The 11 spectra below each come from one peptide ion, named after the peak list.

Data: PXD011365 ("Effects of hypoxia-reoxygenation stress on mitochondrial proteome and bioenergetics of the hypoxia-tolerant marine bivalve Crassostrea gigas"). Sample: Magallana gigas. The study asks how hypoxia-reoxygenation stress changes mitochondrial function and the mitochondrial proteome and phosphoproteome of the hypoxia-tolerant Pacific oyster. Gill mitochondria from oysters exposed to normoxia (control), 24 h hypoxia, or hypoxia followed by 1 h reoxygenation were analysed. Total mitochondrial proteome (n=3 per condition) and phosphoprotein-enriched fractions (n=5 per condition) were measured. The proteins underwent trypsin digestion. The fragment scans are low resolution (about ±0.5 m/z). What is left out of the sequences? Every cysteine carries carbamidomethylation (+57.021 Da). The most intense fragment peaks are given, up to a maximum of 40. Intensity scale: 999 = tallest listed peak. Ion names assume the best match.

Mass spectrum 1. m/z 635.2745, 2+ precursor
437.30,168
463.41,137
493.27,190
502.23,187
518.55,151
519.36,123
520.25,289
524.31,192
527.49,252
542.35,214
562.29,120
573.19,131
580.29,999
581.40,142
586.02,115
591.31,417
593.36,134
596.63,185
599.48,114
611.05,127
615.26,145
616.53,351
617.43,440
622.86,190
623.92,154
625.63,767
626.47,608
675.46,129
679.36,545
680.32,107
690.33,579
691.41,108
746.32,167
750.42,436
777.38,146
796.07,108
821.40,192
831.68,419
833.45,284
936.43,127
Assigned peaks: y4 (493.27); b5-H2O (502.23); b5 (520.25); y10^2 (542.35); y5-H2O (562.29); b6-H2O (573.19); y5 (580.29); y5 13C (581.40); b6 (591.31); y6 (679.36); y6 13C (680.32); b7 (690.33); b7 13C (691.41); y7 (750.42); b8 (777.38); y8 (821.40); y9 (936.43)
Proposed peptide: ADFDAAVSCDAK - 99%
PTMs: only the fixed ones

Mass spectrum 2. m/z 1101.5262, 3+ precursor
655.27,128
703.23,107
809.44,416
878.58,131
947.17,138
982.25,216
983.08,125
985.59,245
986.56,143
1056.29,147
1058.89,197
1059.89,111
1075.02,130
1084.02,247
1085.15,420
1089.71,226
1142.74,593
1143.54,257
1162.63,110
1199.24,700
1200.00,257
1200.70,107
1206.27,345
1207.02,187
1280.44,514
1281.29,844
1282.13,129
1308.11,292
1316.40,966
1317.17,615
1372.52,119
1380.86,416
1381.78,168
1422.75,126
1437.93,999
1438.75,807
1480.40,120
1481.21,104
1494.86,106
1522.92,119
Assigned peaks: b7-NH3 (655.27); y16^2 (878.58); y18^2 (985.59); y20^2 (1085.15); y21^2 (1142.74); y22^2 (1199.24); y23^2 (1280.44); y24^2 (1316.40); y25^2 (1380.86); y26^2 or y12 (1437.93); y13 (1494.86)
Proposed peptide: GSGNINEAYIDAQTLSSSGSVENIKYDLDNK - 90%
PTMs: none; Taxon: Magallana gigas

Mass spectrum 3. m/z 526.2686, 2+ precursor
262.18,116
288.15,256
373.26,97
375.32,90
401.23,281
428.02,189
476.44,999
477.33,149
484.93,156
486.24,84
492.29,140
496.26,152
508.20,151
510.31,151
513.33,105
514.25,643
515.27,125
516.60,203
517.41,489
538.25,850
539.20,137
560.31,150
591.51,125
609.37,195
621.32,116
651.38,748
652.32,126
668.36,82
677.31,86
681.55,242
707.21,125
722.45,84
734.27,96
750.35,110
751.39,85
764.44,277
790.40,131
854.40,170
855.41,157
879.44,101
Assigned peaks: y2 (262.18); b3 (288.15); y3 (375.32); b4 (401.23); a5 (486.24); b5-H2O (496.26); b5 (514.25); b5 13C (515.27); prec-H2O^2 (517.41); y4 (538.25); y4 13C (539.20); y5 (651.38); y5 13C (652.32); b6 (677.31); y6 (764.44); b7 (790.40); y7 (879.44)
Proposed peptide: DGDLIYIDK - 99%
PTMs: none

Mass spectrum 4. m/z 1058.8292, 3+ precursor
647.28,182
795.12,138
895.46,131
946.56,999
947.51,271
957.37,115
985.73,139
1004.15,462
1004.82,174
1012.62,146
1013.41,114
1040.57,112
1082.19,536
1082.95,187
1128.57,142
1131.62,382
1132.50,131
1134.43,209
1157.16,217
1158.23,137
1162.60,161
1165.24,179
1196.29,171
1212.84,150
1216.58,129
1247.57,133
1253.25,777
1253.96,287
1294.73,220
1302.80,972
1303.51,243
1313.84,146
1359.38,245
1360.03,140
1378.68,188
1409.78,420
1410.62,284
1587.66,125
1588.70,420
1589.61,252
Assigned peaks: b9-H2O (895.46); y16^2 (946.56); y17^2 (1004.15); b10 (1012.62); y19^2 (1082.19); y9 (1128.57); y20^2 (1131.62); y21^2 (1196.29); y22^2 (1253.25); y23^2 (1302.80); y24^2 (1359.38); y25^2 (1409.78)
Proposed peptide: EAGVTIVNEVGVDPGIDHMLAMECFDEVK - 90%
PTMs: only the fixed ones

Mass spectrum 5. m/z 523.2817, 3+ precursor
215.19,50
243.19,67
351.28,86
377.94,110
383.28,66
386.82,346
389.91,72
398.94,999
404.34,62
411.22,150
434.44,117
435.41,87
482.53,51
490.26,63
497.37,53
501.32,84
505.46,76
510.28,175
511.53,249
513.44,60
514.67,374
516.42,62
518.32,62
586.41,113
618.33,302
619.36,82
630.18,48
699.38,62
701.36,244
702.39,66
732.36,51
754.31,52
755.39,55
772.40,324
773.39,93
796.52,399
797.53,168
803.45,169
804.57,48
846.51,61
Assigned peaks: y5^2 (243.19); b6^2 (351.28); b7-H2O^2 (377.94); b7^2 (386.82); y8-H2O^2 (389.91); y8^2 (398.94); y9^2 (434.44); y6 (586.41); y7 (699.38); b6 (701.36); b7-H2O (754.31); b7-NH3 (755.39); b7 (772.40); b7 13C (773.39); y8 (796.52); y8 13C (797.53)
Proposed peptide: QLSDQEAPLTPGIAK - 90%
PTMs: none; Taxon: Magallana gigas

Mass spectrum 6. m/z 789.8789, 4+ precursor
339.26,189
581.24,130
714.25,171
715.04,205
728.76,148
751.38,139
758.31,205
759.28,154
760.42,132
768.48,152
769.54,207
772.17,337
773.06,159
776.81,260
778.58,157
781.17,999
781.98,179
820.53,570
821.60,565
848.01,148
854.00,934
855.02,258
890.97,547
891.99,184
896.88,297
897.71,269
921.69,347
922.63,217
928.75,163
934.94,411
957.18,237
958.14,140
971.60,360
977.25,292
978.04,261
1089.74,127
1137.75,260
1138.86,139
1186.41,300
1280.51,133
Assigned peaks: b3-NH3 (339.26); y4 (581.24); y12^2 (714.25); b14^2 or a7 (758.31); b7-H2O (768.48); y13^2 (772.17); y22^3 (820.53); y23^3 (854.00); y24^3 (896.88); y16^2 (921.69); y17^2 (957.18); y26^3 (977.25); y20^2 (1137.75); y21^2 (1186.41)
Proposed peptide: QVQLETSPPTYASIVDSESGKKDDDYQR - 90%
PTMs: none; Taxon: Magallana gigas

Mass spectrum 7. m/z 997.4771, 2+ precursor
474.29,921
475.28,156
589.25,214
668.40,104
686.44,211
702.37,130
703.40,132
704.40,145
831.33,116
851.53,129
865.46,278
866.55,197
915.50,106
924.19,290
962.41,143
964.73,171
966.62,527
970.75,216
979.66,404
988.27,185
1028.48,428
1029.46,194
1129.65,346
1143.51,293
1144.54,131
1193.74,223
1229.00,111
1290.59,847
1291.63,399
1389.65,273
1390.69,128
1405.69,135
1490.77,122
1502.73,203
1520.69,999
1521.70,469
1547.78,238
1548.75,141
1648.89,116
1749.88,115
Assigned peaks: y4 (474.29); y4 13C (475.28); y5 (589.25); b7-H2O or y11-H2O^2 (686.44); y6 (702.37); b7 (704.40); b8 (851.53); y7 (865.46); y7 13C (866.55); y16^2 (924.19); b9 (966.62); prec-H2O^2 (988.27); y8 (1028.48); y8 13C (1029.46); b10 (1129.65); y9 (1143.51); y9 13C (1144.54); y10 (1290.59); y10 13C (1291.63); y11 (1389.65); y11 13C (1390.69); b12 (1405.69); y12 (1490.77); b13-H2O (1502.73); b13 (1520.69); b13 13C (1521.70); y13 (1547.78); y13 13C (1548.75); y14 (1648.89); y15 (1749.88)
Proposed peptide: FPTTGTVFDYYIDPETK - 99%
PTMs: none

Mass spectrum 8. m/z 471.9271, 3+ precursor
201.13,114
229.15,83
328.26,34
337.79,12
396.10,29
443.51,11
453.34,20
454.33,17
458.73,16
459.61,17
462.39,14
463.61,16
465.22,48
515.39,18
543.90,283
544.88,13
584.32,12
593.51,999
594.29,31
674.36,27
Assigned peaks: a2 (201.13); b2 (229.15); b3 (328.26); y10^3 (396.10); y9^2 (543.90); y10^2 (593.51)
Proposed peptide: DIVGLREDEVLR - 90%
PTMs: none; Taxon: Magallana gigas

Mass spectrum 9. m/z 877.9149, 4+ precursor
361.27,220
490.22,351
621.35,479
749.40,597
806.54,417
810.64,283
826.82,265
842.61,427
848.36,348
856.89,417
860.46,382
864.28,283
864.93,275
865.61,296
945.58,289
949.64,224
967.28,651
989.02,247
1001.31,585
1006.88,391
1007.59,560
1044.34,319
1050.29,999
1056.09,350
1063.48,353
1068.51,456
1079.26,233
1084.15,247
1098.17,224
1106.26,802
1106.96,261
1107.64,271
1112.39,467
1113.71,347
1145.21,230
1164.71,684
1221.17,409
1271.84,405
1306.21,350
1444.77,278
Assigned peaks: y3 (361.27); y4 or b5 (490.22); y5 (621.35); y6 (749.40); y14^2 (806.54); b15^2 (810.64); y15^2 (864.28); y16^2 (945.58); b17^2 (949.64); y8 (967.28); b18^2 (1006.88); b19^2 (1063.48); y9 (1068.51); y28-H2O^3 or y28-NH3^3 (1084.15); b20-H2O^2 (1098.17); b20^2 (1106.96); y29^3 (1113.71); b21^2 (1164.71); b22^2 (1221.17); b23^2 (1271.84); b24-H2O^2 (1306.21); b26^2 (1444.77)
Proposed peptide: GLATFSLTEDVLKDEYDDLSDLTSMQMESVR - 99%
PTMs: none

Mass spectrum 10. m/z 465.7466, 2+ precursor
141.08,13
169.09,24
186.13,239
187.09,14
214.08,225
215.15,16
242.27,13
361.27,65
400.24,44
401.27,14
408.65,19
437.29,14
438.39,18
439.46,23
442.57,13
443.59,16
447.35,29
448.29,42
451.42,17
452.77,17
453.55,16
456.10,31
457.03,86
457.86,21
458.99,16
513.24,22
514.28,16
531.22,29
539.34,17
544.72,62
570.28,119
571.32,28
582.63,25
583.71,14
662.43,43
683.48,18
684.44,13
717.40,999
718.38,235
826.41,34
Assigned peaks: a2 (186.13); b2 (214.08); b3 (361.27); prec-H2O^2 (457.03); b5 (531.22); y5 (570.28); y5 13C (571.32); y6 (717.40); y6 13C (718.38)
Proposed peptide: NVFGLHML - 99%
PTMs: none

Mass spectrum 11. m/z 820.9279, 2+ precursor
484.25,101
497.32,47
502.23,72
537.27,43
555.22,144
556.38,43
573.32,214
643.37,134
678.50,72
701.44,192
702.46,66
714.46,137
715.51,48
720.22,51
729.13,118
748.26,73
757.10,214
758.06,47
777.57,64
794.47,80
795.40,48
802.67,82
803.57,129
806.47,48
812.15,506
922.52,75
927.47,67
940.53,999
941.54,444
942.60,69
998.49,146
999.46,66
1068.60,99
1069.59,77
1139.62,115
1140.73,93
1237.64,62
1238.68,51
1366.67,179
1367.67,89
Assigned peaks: b5-H2O (484.25); b5 (502.23); b6-H2O (555.22); b6-H2O 13C (556.38); b6 (573.32); y6 (643.37); y13^2 (678.50); b7 (701.44); b7 13C (702.46); y7 (714.46); y7 13C (715.51); y14^2 (729.13); y15^2 (777.57); prec-H2O^2 (812.15); y9-H2O (922.52); b9 (927.47); y9 (940.53); y9 13C (941.54); b10 (998.49); b10 13C (999.46); y10 (1068.60); y10 13C (1069.59); y11 (1139.62); y11 13C (1140.73); b13 (1237.64); b13 13C (1238.68); b14 (1366.67); b14 13C (1367.67)
Proposed peptide: SPTSEAKPEAPAAEKK - 99%
PTMs: none